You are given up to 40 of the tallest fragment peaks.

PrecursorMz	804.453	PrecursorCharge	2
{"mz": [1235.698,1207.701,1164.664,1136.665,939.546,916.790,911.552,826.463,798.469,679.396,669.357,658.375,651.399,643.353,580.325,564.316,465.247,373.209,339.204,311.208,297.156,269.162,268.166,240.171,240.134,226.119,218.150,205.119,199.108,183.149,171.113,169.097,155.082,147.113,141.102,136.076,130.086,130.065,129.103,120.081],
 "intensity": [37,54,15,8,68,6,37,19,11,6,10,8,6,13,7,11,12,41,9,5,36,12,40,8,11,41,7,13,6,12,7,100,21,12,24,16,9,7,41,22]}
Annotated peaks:
y2 205.119
internal-PGA 226.119
internal-AAP 240.134
internal-LPG 268.166
internal-PGAA 297.156
internal-ALPG 339.204
y4 373.209
internal-PGAAPA 465.247
b6 658.375
y8 669.357
a8 798.469
b8 826.463
a9 911.552
b9 939.546
a12 1136.665
b12 1164.664
a13 1207.701
b13 1235.698
First choice: VIARSMPALPGAAPAVS
Estimated confidence: 90%
Molecular formula: C71H122N20O20S | Backbone bonds with an ion: 6 of 16 | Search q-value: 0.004 | Species: Nitrospira moscoviensis | Termini: one end was not made by the enzyme | Order not shown by the fragments: V1-M6, P7-A8, P10-A12, P14-A15, V16-S17

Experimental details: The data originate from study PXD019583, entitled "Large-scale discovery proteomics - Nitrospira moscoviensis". The sample was sourced from Nitrospira moscoviensis. Sample conditions: strain: M-1; genome: NZ_CP011801.1; material: cells; medium: NOB mineral salts medium with nitrite; setting: membrane bioreactor, steady state; extract: membrane protein fraction (DDM solubilised). The protease used was trypsin. Mass spectrometer used: Q Exactive.